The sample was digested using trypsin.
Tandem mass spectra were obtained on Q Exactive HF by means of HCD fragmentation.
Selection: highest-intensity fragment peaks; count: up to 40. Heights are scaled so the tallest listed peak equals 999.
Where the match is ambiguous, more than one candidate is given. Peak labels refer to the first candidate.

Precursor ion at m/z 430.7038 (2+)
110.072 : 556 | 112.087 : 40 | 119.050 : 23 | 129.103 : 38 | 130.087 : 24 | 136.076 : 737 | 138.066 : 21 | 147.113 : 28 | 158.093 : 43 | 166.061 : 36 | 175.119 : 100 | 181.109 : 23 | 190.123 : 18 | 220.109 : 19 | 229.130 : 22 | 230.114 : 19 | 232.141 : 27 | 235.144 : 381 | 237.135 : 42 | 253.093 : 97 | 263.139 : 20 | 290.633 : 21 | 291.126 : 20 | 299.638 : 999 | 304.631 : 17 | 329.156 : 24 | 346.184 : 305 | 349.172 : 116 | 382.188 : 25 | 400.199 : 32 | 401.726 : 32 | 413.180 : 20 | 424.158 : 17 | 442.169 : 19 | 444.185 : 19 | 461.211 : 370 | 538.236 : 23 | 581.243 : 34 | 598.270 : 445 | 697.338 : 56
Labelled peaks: 175.119 y1 +R; 232.141 y2 +G; 346.184 y3 +N; 461.211 y4 +D; 598.270 y5 +H; 299.638 y5^2; 697.338 y6 +V; 349.172 y6^2; 263.139 b2 +YV; 400.199 b3 +H; 158.093 y1-NH3; 329.156 y3-NH3; 444.185 y4-NH3; 581.243 y5-NH3; 290.633 y5-H2O^2; 291.126 y5-NH3^2; 382.188 b3-H2O; 235.144 a2; 237.135 VH internal; 253.093 HD internal; 424.158 HDNG internal; 110.072 immonium H; 112.087 immonium R-NH3; 136.076 immonium Y
Putative peptide: YVHDNGR [secure]
PTMs: none
Molecular formula: C36H53N13O12
Mass error: -0.7 ppm
Explained intensity: 92%
Backbone bonds with an ion: 6 of 6
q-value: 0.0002